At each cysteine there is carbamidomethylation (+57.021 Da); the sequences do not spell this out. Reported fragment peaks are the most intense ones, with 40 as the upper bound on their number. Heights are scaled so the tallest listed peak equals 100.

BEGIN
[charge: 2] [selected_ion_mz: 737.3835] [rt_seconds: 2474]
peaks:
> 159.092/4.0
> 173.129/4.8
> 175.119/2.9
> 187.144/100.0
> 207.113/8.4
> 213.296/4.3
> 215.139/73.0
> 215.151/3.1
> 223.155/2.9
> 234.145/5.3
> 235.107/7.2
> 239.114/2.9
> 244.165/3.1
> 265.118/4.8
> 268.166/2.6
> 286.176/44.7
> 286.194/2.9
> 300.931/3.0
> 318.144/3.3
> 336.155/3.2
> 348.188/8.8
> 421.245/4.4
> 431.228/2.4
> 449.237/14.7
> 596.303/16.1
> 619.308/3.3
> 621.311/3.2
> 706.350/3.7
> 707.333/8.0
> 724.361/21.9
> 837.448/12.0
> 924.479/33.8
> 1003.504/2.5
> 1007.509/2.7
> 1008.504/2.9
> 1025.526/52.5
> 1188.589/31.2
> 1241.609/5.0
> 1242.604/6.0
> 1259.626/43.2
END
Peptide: TLAYTSIQFTNSK, probability 99%
PTMs: none | Monoisotopic mass: 1472.7511 Da | Precursor mass error: +0.9 ppm | Bond coverage: 10 of 12 | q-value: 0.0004 | Order not fixed by the main ion series: T1-L2, S12-K13
Fragment matches:
187.14	a2
207.11	internal-AY-CO
215.14	b2
234.15	y2
235.11	internal-AY
265.12	internal-YT
268.17	b3-H2O
286.18	b3
318.14	internal-AYT-H2O
336.16	internal-AYT
348.19	y3
421.25	a4
431.23	b4-H2O
449.24	b4
596.30	y5
619.31	b6-H2O
621.31	y11-H2O^2
706.35	y6-H2O
707.33	y6-NH3
724.36	y6
837.45	y7
924.48	y8
1008.50	b9-NH3
1025.53	b9
1188.59	y10
1241.61	y11-H2O
1242.60	y11-NH3
1259.63	y11

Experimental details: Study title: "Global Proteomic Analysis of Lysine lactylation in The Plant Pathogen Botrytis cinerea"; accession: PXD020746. The digest was prepared with trypsin. MS/MS on Q Exactive HF, fragmentation by HCD.